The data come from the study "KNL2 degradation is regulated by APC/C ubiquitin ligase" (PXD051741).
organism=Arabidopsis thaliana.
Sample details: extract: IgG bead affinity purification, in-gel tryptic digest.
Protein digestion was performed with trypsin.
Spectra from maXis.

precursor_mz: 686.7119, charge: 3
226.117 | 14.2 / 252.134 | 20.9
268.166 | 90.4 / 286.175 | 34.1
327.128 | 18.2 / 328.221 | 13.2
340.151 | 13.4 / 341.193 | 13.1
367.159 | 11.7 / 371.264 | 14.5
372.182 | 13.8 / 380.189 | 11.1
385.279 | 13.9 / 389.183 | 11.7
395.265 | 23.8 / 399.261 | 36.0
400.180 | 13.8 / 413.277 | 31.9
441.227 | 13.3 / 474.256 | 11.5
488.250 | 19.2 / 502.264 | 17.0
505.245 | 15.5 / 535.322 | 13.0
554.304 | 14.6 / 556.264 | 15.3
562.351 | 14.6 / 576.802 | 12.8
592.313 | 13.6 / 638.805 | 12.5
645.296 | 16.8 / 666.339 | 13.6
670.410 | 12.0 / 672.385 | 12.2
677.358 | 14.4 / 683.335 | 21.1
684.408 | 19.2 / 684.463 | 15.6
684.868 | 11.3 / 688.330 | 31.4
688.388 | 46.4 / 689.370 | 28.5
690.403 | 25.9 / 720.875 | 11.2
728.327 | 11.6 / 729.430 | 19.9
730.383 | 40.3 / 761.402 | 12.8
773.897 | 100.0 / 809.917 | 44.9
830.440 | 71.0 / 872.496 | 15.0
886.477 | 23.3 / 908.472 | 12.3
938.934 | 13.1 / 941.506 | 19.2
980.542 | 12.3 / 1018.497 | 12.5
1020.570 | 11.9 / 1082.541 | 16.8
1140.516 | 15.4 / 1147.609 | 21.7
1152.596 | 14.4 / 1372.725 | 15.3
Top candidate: VSVLLSSPGASSTSIHQFLK
Confidence: 90%
Lower-ranked matches: none close
Mods: none
Chemical formula: C92H152N24O29
Share of listed intensity explained: 38%
Backbone bonds with an ion: 9 of 19
Precursor neutral mass: 2057.114 Da
Stretches of unproven order: V1-V3, P8-A10, S11-T13, S14-I15, Q17-K20
Ion assignments: int(PGA) 226.117, y4 2+ 268.166, b3 286.175, a4 371.264, b4 399.261, int(SVLL) 413.277, y4 535.322, y5 672.385, y14 2+ 730.383, y15 2+ 773.897, y16 2+ 830.440, y7 872.496, b11-H2O 980.542, y10 1147.609, y13 1372.725